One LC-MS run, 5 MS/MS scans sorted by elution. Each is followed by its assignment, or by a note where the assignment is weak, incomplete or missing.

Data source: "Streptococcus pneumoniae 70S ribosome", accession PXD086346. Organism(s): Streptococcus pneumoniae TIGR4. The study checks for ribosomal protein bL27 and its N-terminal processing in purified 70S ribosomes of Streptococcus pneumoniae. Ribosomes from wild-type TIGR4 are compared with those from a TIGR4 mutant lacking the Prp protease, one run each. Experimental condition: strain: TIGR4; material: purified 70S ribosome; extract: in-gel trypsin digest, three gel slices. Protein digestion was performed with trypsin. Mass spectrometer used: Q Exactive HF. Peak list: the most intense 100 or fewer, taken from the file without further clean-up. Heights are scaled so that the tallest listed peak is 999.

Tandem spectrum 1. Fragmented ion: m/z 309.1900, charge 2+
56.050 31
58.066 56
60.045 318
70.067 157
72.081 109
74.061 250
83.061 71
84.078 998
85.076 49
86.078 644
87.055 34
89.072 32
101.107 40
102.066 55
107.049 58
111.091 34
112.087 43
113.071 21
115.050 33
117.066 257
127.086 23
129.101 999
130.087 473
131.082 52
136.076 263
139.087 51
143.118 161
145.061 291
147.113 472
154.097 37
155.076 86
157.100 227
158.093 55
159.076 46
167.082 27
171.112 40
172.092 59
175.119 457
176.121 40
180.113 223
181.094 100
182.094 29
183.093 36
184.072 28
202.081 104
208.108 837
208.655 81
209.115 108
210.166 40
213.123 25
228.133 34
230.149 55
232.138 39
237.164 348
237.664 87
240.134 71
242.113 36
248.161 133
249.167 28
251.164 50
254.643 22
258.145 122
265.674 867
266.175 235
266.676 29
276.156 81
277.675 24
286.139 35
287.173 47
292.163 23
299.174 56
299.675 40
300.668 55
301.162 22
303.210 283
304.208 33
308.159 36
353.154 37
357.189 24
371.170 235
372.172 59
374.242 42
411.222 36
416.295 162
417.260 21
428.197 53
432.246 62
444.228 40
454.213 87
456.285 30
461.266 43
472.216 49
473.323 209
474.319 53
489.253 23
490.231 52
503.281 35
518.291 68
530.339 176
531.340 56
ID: unidentified

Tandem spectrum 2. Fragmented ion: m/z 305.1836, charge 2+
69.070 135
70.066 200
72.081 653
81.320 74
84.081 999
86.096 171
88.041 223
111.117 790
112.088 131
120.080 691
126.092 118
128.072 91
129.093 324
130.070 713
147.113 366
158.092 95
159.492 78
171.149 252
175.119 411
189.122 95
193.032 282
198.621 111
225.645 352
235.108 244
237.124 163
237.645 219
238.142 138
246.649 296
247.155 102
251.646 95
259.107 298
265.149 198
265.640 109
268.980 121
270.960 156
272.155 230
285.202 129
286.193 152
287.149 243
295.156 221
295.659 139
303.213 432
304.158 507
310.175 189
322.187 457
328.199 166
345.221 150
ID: no peptide assigned

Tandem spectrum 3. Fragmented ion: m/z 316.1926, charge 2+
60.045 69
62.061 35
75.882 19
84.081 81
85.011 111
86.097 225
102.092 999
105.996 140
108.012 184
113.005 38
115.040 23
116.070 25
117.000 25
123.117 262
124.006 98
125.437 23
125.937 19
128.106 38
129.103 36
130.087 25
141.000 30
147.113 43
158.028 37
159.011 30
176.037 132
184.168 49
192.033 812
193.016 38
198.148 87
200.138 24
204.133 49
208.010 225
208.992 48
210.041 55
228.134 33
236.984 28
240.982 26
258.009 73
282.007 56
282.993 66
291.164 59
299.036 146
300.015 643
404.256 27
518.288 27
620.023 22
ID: LGGVTGK
Probability correct: 40%
Fragment ions:
147.113 → y1 +K
204.133 → y2 +G
404.256 → y4 +VT
518.288 → y6 +GG
228.134 → b3 +LGG
129.103 → y1-H2O
130.087 → y1-NH3
200.138 → a3
84.081 → K-NH3 immonium
86.097 → L/I immonium

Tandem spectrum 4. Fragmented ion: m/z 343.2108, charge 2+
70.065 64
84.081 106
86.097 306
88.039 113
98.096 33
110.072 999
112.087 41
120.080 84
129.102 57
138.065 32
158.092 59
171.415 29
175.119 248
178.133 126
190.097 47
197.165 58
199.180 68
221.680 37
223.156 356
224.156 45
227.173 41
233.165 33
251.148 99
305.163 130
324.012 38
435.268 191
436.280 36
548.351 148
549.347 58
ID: none found

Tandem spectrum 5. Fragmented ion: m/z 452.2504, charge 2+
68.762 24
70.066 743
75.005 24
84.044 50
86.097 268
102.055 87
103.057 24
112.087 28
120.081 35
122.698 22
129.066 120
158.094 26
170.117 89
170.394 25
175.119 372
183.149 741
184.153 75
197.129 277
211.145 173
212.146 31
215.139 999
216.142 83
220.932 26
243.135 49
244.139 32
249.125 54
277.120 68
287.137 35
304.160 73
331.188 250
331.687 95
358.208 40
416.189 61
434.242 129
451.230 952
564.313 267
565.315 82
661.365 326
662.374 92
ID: EIPIFER
Probability correct: 50%
Fragment ions:
175.119 → y1 +R
304.160 → y2 +E
564.313 → y4 +IF
661.365 → y5 +P
331.188 → y5^2+
243.135 → b2 +EI
158.094 → y1-NH3
287.137 → y2-NH3
102.055 → a1
215.139 → a2
183.149 → internal-IP-CO
211.145 → internal-IP
249.125 → internal-FE-CO
277.120 → internal-FE
70.066 → P immonium
84.044 → E-H2O immonium
86.097 → L/I immonium
112.087 → R-NH3 immonium
120.081 → F immonium
184.153 → internal-IP-CO M+1
212.146 → internal-IP M+1
216.142 → a2 M+1
331.687 → y5^2+ M+1
565.315 → y4 M+1
662.374 → y5 M+1